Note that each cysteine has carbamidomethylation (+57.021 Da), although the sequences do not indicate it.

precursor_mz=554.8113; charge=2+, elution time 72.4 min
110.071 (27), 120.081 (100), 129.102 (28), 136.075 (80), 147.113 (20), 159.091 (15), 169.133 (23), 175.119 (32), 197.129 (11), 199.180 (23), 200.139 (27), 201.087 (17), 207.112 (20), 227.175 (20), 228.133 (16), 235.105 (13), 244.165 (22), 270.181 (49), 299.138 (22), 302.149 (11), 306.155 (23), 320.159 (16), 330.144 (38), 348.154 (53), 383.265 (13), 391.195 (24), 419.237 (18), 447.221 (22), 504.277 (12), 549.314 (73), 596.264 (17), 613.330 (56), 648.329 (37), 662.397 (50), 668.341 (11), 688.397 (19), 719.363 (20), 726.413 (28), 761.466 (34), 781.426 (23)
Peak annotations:
- y1, 147.113
- y2, 244.165
- y5, 549.314
- y6, 662.397
- y7, 761.466
- b2, 201.087
- b3, 348.154
- b4, 447.221
- y1-H2O, 129.102
- b3-H2O, 330.144
- a3, 320.159
- int. SF-CO, 207.112
- int. SF, 235.105
- int. PAH, 306.155
- int. LPAH, 419.237
- imm. H, 110.071
- imm. F, 120.081
Match: (ac)-ASFVLPAHPK (secure, 99%)
Modified residues: acetylation on the N-terminus
Elemental formula: C53H81N13O13
Theoretical neutral mass: 1107.6077 Da
Error: +0.3 ppm
Share of listed intensity explained: 49%
Bond coverage: 6 of 9
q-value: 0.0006
Precursor neutral mass: 1107.608 Da
Stretches of unproven order: A1-S2, P6-H8

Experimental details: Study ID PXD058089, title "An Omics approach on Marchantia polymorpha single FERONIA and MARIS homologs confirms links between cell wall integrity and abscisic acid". The sample was obtained from Marchantia polymorpha. Conditions of this sample: run type: fraction series; material: thallus with rhizoids; pooled conditions: Tak-1, Tak-2, Mpfer-1, Mpmri-1; extract: strong cation exchange fractionation; fraction: SCX fraction 7. Digestion was done with trypsin. Acquired on Q Exactive Plus with HCD.